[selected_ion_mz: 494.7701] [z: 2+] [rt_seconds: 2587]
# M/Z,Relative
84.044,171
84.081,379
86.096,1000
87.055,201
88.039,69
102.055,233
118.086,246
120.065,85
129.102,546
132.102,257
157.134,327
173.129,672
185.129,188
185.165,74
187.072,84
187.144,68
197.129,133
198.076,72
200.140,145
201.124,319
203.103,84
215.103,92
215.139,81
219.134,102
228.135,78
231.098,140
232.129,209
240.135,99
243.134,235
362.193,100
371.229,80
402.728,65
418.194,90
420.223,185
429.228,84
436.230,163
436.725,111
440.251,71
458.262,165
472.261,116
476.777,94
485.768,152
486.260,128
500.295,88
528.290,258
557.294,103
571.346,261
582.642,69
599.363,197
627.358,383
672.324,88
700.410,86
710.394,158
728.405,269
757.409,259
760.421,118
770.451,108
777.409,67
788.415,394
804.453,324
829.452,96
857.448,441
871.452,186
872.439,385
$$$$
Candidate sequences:
- SLKEIGENV (prob. 98%)
Modifications: none | Elemental formula: C42H73N11O16 | Theoretical neutral mass: 987.5237 Da | Explained intensity: 44% | Protein: Kelch repeat and BTB domain-containing protein 4 (KBTBD4, Q9NVX7) | Location: 246-254 | Organism: Homo sapiens | Neutral mass: 987.526 Da
Labelled peaks:
* 84.044 = immonium E-H2O
* 84.081 = immonium K-NH3
* 86.096 = immonium L/I
* 87.055 = immonium N
* 102.055 = immonium E
* 118.086 = y1
* 173.129 = a2
* 201.124 = b2
* 215.103 = y2-NH3
* 232.129 = y2
* 371.229 = internal-LKE
* 418.194 = y4
* 436.230 = b8(2+)
* 440.251 = b4-H2O
* 458.262 = b4
* 485.768 = parent-H2O(2+)
* 486.260 = parent-NH3(2+)
* 571.346 = b5
* 757.409 = b7
* 788.415 = y7
* 871.452 = b8

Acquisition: The sample was prepared from Homo sapiens. Conditions of this sample: run type: fraction series; strain: SK-N-MC expressing HLA-A*02:01; material: cells; health: Ewing sarcoma; treatment: interferon gamma; dose: 100 IU/mL; time: 24 h; extract: HLA class I peptides (bb7.2 immunoprecipitation); fraction: 5. Sample preparation did not include digestion with a protease. Mass spectrometer Orbitrap Fusion, fragmentation HCD.